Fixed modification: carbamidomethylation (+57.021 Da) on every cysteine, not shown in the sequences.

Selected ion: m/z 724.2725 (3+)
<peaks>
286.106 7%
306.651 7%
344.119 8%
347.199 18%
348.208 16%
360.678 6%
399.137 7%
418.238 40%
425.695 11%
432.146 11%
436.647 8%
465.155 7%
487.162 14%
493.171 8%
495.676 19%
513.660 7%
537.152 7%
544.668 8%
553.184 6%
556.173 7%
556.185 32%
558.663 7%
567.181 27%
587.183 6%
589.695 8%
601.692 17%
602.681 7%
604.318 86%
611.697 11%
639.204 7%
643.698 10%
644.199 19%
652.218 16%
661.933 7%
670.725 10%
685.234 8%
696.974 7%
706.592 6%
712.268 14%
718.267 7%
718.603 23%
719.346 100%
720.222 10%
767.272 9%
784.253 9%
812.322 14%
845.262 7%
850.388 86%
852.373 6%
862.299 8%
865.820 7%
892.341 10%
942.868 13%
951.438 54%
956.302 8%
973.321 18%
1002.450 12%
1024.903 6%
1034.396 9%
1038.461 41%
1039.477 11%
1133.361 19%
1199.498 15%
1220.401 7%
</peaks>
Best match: DGNTCHCQCSTMDWATAR - confident
Theoretical neutral mass: 2169.8085 Da; Precursor mass error: -5.9 ppm; Bonds covered: 13 of 17; Organism: Mus musculus; Residues the ladder does not order: D1-N3, T16-R18
Identified fragments: [(347.199, "y3"), (418.238, "y4"), (425.695, "y7++"), (487.162, "b8++"), (558.663, "b9-NH3++"), (567.181, "b9++"), (601.692, "b10-H2O++"), (604.318, "y5"), (652.218, "b11-H2O++"), (685.234, "b6"), (718.267, "parent-H2O+++"), (718.603, "parent-NH3+++"), (719.346, "y6"), (784.253, "b13++"), (812.322, "y13++"), (845.262, "b7"), (850.388, "y7"), (892.341, "y14++"), (942.868, "y15++"), (951.438, "y8"), (956.302, "b8-NH3"), (973.321, "b8"), (1038.461, "y9"), (1133.361, "b9"), (1220.401, "b10")]

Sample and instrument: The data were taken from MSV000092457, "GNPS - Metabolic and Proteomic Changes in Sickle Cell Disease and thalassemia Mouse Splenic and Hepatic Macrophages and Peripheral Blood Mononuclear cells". Organism of origin: Mus musculus. Sample conditions: material: spleen macrophages; health: beta-thalassemia; genotype: Hbbth3/+ (heterozygous beta1/beta2 globin deletion). Peptides were produced with trypsin as the protease. Instrument = timsTOF Pro 2.